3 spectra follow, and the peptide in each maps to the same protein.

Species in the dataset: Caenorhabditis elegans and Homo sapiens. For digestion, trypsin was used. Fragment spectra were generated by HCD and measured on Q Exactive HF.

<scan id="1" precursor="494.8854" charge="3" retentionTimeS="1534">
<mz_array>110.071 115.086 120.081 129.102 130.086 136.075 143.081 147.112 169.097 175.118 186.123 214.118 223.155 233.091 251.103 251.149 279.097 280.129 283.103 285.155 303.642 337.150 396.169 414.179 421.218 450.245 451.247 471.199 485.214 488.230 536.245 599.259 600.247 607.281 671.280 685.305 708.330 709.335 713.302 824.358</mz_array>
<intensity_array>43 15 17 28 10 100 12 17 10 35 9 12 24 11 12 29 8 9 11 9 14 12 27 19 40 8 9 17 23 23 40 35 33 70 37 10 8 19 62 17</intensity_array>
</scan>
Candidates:
- HIM[Dioxidation]GQNVADYM[Oxidation]R (0.90)
Identified fragments:
| m/z | ion |
|---|---|
| 136.075 | immonium Y |
| 607.281 | y5-CH4SO |
| 713.302 | b6 |
| 110.071 | immonium H |
| 421.218 | y3-CH4SO |
| 536.245 | y4-CH4SO |
| 671.280 | y5 |
| 599.259 | b5 |
| 175.118 | y1 |
| 600.247 | y4 |
| 251.149 | b2 |
| 396.169 | b3-H2O |
| 223.155 | a2 |
| 485.214 | y3 |
| 414.179 | b3 |
| 471.199 | b4 |
| 251.103 | DY-CO internal |
| 214.118 | NV internal |
| 685.305 | a6 |
| 186.123 | NV-CO internal |
| 285.155 | NVA internal |
| 279.097 | DY internal |

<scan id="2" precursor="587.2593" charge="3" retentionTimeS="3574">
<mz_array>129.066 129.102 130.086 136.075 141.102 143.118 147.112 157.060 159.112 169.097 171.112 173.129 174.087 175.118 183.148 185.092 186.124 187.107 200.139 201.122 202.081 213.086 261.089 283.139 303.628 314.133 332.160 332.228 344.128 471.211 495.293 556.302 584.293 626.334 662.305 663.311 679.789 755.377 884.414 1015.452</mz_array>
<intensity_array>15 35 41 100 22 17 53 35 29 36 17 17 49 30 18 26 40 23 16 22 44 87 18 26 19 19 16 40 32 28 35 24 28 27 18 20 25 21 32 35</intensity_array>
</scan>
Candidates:
- NSVTPDMMEEMYK[Carbamidomethyl]K (0.90)
Identified fragments:
| m/z | ion |
|---|---|
| 136.075 | immonium Y |
| 213.086 | PD internal |
| 147.112 | y1 |
| 174.087 | a2 |
| 202.081 | b2 |
| 130.086 | y1-NH3 |
| 332.228 | y2 |
| 169.097 | SV-H2O internal |
| 495.293 | y3 |
| 1015.452 | y7 |
| 129.102 | y1-H2O |
| 344.128 | PDM internal |
| 884.414 | y6 |
| 159.112 | SV-CO internal |
| 626.334 | y4 |
| 185.092 | PD-CO internal |
| 283.139 | b3-H2O |
| 679.789 | y10++ |
| 187.107 | SV internal |
| 201.122 | VT internal |
| 755.377 | y5 |
| 314.133 | TPD internal |
| 261.089 | ME internal |
| 173.129 | VT-CO internal |

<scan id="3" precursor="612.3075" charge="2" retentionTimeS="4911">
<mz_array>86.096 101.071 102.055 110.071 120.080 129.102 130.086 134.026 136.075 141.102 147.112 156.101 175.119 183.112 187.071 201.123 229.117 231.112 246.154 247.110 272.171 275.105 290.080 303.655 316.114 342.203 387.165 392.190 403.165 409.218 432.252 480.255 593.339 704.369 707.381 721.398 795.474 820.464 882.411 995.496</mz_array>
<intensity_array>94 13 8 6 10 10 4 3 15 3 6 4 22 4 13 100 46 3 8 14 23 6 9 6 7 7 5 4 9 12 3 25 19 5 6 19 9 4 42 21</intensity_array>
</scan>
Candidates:
- DIIC[Carbamidomethyl]Q[Deamidated]IAYAR (0.99)
Identified fragments:
| m/z | ion |
|---|---|
| 201.123 | a2 |
| 86.096 | immonium L/I |
| 229.117 | b2 |
| 882.411 | y7 |
| 480.255 | y4 |
| 175.119 | y1 |
| 995.496 | y8 |
| 593.339 | y5 |
| 136.075 | immonium Y |
| 409.218 | y3 |
| 290.080 | C[Carbamidomethyl]Q[Deamidated] internal |
| 403.165 | IC[Carbamidomethyl]Q[Deamidated] internal |
| 246.154 | y2 |
| 342.203 | b3 |
| 392.190 | y3-NH3 |

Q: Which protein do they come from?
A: Large ribosomal subunit protein uL18 (RPL5, P46777, Homo sapiens).

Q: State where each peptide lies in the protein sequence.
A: DIICQIAYAR (59-68), HIMGQNVADYMR (198-209), NSVTPDMMEEMYKK (229-242).

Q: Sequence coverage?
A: The sequence coverage is 36 of 297 residues, equal to 12%.